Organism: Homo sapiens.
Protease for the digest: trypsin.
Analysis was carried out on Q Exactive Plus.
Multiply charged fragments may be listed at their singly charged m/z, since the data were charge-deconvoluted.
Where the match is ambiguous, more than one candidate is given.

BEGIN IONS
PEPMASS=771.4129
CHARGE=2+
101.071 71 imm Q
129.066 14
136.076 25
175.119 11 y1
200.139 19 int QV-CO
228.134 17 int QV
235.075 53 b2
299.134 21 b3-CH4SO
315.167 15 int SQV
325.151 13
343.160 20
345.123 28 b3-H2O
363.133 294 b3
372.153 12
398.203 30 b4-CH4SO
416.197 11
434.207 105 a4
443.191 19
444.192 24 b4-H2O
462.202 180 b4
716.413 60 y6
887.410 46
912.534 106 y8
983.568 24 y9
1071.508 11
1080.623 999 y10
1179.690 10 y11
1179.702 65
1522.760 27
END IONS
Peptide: M(ox)SQVPAPVPLMSLR
Match confidence: confident, 99%
Lower-ranked matches: none
Modifications: oxidation on M1 | Intensity explained: 89% | Protein match: Serine/arginine repetitive matrix protein 2 (SRRM2, Q9UQ35) | Protein positions: 2208-2221 | Taxon: Homo sapiens